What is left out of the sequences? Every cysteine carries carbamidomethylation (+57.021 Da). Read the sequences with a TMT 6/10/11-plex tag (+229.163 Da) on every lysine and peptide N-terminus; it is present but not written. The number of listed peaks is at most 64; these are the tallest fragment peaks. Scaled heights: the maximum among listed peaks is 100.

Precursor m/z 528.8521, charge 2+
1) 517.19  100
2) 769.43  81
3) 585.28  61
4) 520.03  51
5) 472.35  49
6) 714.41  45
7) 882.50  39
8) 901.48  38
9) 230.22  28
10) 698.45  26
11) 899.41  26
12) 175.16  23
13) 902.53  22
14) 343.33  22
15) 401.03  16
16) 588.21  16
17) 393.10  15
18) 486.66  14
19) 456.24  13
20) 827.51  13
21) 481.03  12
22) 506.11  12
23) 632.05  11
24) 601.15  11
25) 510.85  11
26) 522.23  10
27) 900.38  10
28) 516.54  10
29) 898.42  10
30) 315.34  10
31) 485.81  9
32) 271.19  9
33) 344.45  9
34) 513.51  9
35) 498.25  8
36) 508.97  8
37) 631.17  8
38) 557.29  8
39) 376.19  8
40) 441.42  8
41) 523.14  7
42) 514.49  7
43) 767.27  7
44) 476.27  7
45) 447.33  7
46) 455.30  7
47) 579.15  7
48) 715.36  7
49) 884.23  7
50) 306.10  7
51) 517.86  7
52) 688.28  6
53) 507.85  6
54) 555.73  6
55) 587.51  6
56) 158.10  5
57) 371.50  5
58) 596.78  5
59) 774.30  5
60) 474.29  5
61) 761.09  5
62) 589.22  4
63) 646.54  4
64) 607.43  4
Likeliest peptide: ILELALR (0.99)
Modifications: only the fixed ones
Formula: C46[13C]4H90N11[15N]O12
Calculated mass: 1055.6906 Da
Precursor mass error: -0.9 ppm
Share of listed intensity explained: 44%
Organism: Paratrimastix pyriformis
Stretches of unproven order: none
Peaks accounted for: 158.10 y1-NH3, 175.16 y1, 271.19 y2-NH3, 315.34 a1, 343.33 b1, 455.30 y4-NH3, 456.24 b2, 472.35 y4, 520.03 precursor-H2O 2+, 557.29 a3, 585.28 b3, 698.45 b4, 714.41 y6, 715.36 y6 M+1, 769.43 b5, 882.50 b6

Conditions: Taxonomy: Paratrimastix pyriformis. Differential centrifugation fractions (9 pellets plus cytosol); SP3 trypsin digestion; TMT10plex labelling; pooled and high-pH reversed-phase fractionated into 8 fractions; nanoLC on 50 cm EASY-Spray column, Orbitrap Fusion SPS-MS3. Conditions of this sample: material: cells; tmt channels: differential centrifugation subcellular fractions (LOPIT). The peptides come from proteins digested with trypsin. How were the spectra acquired? On Orbitrap Fusion, using CID. Fragment m/z values are accurate only to about 0.5.